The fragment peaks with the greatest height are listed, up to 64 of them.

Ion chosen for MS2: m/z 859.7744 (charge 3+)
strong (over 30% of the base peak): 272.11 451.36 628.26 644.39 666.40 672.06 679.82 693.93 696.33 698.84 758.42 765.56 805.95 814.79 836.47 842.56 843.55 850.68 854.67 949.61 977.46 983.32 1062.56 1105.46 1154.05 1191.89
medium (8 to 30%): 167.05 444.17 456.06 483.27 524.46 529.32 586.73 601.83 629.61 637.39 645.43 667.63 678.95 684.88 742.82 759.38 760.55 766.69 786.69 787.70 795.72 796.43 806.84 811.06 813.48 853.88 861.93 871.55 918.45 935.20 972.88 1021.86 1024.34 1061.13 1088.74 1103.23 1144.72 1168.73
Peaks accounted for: 272.11 (y2) | 529.32 (y5) | 637.39 (b12 2+) | 666.40 (y6) | 684.88 (b13-H2O 2+) | 693.93 (b13 2+) | 758.42 (b14 2+) | 765.56 (y7) | 766.69 (y7 isotope) | 814.79 (b15 2+) | 836.47 (y8) | 853.88 (parent-H2O 3+) | 871.55 (b16 2+) | 949.61 (y9) | 1062.56 (y10) | 1088.74 (b10) | 1144.72 (b22-H2O 2+) | 1154.05 (b22 2+) | 1168.73 (y22 2+) | 1191.89 (y11)
Sequence: LKGHTN[+0.9840]SYGEQGIELLAVHAGEPR, favoured, 65%; or LKGHTNSYGEQ[+0.9840]GIELLAVHAGEPR, outside chance, 15%
Positional isomers that this scan does not fully resolve.
Neutral mass: 2576.301 Da

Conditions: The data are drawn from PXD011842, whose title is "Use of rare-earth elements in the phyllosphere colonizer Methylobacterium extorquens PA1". The origin of the sample is Methylorubrum extorquens PA1. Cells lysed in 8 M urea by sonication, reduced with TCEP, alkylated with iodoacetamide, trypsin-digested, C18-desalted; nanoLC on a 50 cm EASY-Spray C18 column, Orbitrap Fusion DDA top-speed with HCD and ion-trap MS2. The sample: strain: PA1; material: bacterial cells. Digestion was done with trypsin. Instrument: Orbitrap Fusion (fragmentation by HCD). Fragments were measured at unit resolution, so match them within 0.5 m/z.